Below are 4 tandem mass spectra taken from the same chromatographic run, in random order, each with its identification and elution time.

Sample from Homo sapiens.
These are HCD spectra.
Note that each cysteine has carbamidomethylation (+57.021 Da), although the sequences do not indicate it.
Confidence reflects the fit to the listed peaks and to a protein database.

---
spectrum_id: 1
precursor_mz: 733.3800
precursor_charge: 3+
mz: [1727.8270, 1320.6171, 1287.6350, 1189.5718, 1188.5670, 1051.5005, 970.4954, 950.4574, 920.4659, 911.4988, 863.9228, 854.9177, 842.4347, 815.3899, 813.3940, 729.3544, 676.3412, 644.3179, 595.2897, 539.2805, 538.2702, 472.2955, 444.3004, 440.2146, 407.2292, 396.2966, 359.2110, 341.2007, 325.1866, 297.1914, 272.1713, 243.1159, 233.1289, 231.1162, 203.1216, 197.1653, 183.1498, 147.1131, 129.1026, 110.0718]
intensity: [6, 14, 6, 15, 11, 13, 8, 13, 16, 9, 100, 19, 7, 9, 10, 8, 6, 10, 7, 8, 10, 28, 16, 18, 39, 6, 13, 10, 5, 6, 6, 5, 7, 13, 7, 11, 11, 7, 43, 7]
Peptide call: KMVIPGGIDVHTHFQMPYK - 99%
Peak annotations:
- 147.1131: y1+
- 407.2292: y3+
- 538.2702: y4+
- 813.3940: y6+
- 950.4574: y7+
- 1051.5005: y8+
- 1188.5670: y9+
- 1287.6350: y10+
- 644.3179: y10++
- 815.3899: y14++
- 863.9228: y15++
- 920.4659: y16++
- 359.2110: b3+
- 472.2955: b4+
- 911.4988: b9+
- 129.1026: y1-H2O+
- 854.9177: y15-H2O++
- 243.1159: b2-NH3+
- 341.2007: b3-H2O+
- 444.3004: a4+
- 203.1216: int. MV-CO
- 231.1162: int. MV
- 325.1866: int. IPGG
- 440.2146: int. PGGID
- 539.2805: int. PGGIDV
- 110.0718: H immonium
- 1189.5718: y9+ isotope
RT (min): 43.9

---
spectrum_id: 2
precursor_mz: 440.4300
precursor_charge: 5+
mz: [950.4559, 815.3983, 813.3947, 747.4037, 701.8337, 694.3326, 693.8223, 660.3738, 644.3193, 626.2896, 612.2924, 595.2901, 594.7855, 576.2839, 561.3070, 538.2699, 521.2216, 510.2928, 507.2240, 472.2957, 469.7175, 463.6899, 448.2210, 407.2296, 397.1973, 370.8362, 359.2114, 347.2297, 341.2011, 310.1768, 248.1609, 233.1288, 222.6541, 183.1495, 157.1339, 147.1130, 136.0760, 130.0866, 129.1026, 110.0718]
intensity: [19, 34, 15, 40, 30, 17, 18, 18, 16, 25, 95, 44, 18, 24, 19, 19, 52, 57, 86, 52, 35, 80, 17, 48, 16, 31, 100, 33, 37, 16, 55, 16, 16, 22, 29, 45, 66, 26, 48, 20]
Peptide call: KMVIPGGIDVHTHFQMPYK - 99%
Peak annotations:
- 147.1130: y1+
- 310.1768: y2+
- 407.2296: y3+
- 538.2699: y4+
- 813.3947: y6+
- 950.4559: y7+
- 594.7855: y9++
- 644.3193: y10++
- 701.8337: y11++
- 815.3983: y14++
- 576.2839: y15+++
- 359.2114: b3+
- 472.2957: b4+
- 129.1026: y1-H2O+
- 130.0866: y1-NH3+
- 341.2011: b3-H2O+
- 110.0718: H immonium
- 136.0760: Y immonium
RT (min): 43.9

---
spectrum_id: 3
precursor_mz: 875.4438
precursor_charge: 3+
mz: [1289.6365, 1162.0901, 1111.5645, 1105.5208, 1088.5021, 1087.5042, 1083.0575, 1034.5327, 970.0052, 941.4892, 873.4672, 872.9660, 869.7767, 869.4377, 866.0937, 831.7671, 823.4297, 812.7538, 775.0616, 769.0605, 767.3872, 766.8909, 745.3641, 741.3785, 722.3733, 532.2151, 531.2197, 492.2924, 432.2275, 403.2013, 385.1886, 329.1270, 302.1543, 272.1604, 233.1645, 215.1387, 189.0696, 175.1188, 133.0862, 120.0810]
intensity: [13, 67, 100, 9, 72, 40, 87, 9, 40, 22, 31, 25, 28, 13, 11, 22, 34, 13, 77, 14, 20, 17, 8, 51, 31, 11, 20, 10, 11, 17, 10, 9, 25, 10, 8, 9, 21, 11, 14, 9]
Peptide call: MGITGPEGHVLSRPEELEAEAVFR - 99%
Peak annotations:
- 175.1188: y1+
- 492.2924: y4+
- 1289.6365: y11+
- 766.8909: y13++
- 823.4297: y14++
- 872.9660: y15++
- 941.4892: y16++
- 970.0052: y17++
- 1034.5327: y18++
- 1083.0575: y19++
- 1111.5645: y20++
- 1162.0901: y21++
- 775.0616: y21+++
- 812.7538: y22+++
- 831.7671: y23+++
- 189.0696: b2+
- 302.1543: b3+
- 403.2013: b4+
- 385.1886: b4-H2O+
- 869.4377: precursor-H2O+++
- 869.7767: precursor-NH3+++
- 215.1387: int. IT
- 272.1604: int. GIT
- 120.0810: F immonium
- 767.3872: y13++ isotope
- 873.4672: y15++ isotope
RT (min): 59.9

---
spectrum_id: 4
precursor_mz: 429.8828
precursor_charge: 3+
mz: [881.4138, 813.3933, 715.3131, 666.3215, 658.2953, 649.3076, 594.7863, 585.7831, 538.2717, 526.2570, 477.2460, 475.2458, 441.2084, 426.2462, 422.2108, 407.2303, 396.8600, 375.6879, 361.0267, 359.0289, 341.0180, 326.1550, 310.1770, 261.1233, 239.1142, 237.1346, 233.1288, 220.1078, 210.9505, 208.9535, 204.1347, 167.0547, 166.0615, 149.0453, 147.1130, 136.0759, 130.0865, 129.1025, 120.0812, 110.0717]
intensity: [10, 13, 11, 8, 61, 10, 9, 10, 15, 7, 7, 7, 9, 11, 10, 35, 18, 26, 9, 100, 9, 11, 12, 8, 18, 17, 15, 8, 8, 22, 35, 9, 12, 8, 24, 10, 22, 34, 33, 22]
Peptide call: VHTHFQMPYK - 99%
Peak annotations:
- 147.1130: y1+
- 310.1770: y2+
- 407.2303: y3+
- 538.2717: y4+
- 666.3215: y5+
- 813.3933: y6+
- 526.2570: y8++
- 594.7863: y9++
- 396.8600: y9+++
- 237.1346: b2+
- 475.2458: b4+
- 375.6879: b6++
- 881.4138: b7+
- 441.2084: b7++
- 129.1025: y1-H2O+
- 130.0865: y1-NH3+
- 261.1233: y4-NH3++
- 649.3076: y5-NH3+
- 585.7831: y9-H2O++
- 239.1142: int. HT
- 110.0717: H immonium
- 120.0812: F immonium
- 136.0759: Y immonium
RT (min): 33.6